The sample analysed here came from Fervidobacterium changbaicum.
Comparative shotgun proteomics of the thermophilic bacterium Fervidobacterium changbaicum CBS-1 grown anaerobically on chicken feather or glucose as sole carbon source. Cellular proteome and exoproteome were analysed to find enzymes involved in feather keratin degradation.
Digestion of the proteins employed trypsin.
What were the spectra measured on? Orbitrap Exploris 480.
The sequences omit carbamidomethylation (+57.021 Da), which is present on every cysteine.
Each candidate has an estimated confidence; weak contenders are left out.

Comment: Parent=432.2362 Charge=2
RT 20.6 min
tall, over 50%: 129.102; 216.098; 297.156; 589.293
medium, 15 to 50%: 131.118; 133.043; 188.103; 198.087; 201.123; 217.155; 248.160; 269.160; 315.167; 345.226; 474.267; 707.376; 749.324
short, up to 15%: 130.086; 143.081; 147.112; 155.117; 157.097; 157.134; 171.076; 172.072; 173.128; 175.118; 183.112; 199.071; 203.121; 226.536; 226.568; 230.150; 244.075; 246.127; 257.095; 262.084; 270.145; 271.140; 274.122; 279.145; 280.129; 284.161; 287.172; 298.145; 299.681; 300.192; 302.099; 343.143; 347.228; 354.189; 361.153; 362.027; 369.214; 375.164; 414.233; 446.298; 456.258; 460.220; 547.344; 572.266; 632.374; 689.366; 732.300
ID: GVCTVVTK (0.99)
Monoisotopic mass: 862.4582 Da
Precursor error: -0.5 ppm
Backbone bonds with an ion: 6 of 7
Species: Fervidobacterium changbaicum
Peaks accounted for:
m/z 129.102: a2
m/z 130.086: y1-NH3
m/z 133.043: imm C(cam)
m/z 147.112: y1
m/z 157.097: b2
m/z 230.150: y2-H2O
m/z 248.160: y2
m/z 300.192: internal-TVV
m/z 343.143: internal-VCT-H2O
m/z 347.228: y3
m/z 354.189: y6 2+
m/z 361.153: internal-VCT
m/z 446.298: y4
m/z 460.220: internal-VCTV
m/z 547.344: y5
m/z 689.366: y6-H2O
m/z 707.376: y6